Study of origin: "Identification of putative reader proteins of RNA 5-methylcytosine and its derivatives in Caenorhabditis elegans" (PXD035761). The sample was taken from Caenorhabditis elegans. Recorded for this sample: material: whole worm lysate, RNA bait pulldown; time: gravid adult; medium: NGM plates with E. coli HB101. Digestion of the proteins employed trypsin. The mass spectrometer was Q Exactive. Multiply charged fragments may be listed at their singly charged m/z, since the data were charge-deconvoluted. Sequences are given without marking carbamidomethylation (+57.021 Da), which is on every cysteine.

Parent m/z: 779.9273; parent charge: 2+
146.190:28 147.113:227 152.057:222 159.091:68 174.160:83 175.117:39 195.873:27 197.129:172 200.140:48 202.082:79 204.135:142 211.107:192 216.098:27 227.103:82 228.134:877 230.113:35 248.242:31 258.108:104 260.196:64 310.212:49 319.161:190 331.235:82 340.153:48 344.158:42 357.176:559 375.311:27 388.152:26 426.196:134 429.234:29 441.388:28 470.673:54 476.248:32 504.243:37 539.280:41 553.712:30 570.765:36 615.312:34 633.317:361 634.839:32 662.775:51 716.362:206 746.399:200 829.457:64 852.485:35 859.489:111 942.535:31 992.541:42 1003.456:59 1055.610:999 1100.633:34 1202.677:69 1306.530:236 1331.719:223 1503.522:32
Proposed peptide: VQEFPVLIGSGIN(deam)GK
Probability: 0.99
Calculated mass: 1557.8403 Da | Precursor mass error: -0.1 ppm | Matched intensity: 70% | Bond coverage: 9 of 14 | Observed mass: 1557.840 Da | Residues the ladder does not order: V1-Q2, P5-V6, G9-I12
Interpreted peaks: {"1055.610": "y11", "228.134": "b2", "357.176": "b3", "633.317": "y7", "147.113": "y1", "1331.719": "y13", "746.399": "y8", "211.107": "b2-NH3", "319.161": "y3", "197.129": "int. PV", "204.135": "y2", "859.489": "y9", "258.108": "int. QE", "202.082": "int. GSG", "1202.677": "y12", "310.212": "int. PVL", "340.153": "b3-NH3", "200.140": "a2", "504.243": "b4", "230.113": "int. QE-CO", "615.312": "y7-H2O", "476.248": "a4"}